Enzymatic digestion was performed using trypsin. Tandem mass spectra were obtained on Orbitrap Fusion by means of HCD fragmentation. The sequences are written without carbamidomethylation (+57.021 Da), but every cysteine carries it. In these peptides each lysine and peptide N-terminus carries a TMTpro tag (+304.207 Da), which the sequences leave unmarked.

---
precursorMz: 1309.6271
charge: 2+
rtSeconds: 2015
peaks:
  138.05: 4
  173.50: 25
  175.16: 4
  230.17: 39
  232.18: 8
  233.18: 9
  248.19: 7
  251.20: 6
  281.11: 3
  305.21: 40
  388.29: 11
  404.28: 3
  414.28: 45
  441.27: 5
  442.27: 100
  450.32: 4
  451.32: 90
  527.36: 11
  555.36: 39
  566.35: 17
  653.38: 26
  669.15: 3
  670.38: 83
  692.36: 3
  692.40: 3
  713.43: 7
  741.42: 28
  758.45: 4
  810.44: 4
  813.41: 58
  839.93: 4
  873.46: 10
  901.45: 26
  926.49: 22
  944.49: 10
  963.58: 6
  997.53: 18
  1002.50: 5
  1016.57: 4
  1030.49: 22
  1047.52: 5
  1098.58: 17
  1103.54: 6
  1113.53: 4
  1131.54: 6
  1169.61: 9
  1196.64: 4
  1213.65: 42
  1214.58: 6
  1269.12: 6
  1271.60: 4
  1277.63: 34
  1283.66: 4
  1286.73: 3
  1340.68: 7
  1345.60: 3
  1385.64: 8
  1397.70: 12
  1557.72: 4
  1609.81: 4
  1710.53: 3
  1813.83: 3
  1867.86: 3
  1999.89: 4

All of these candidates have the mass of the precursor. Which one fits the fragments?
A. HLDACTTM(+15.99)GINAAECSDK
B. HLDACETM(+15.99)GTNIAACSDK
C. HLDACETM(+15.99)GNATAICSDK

C: HLDACETM(+15.99)GNATAICSDK. b and y ions with a match: 11 for A, 13 for B and 17 for C.

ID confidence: high
Marked peaks: 442.27 (b_1); 451.32 (y_1); 670.38 (b_3); 813.41 (y_4); 414.28 (a_1); 305.21 (cleaved tag); 555.36 (b_2); 1277.63 (precursor-CH4SO 2+); 741.42 (b_4); 653.38 (y_3); 901.45 (b_5); 1030.49 (b_6); 926.49 (y_5); 997.53 (y_6); 566.35 (y_2); 1098.58 (y_7); 527.36 (a_2); 873.46 (a_5); 1169.61 (y_8); 1385.64 (b_10-CH4SO); 1340.68 (y_10); 713.43 (a_4); 1214.58 (b_8-CH4SO); 1103.54 (a_7); 1131.54 (b_7); 1002.50 (a_6); 1557.72 (b_12-CH4SO); 1113.53 (b_7-H2O); 1271.60 (b_9-CH4SO); 1283.66 (y_9); 1999.89 (y_16-CH4SO); 1813.83 (y_14-CH4SO)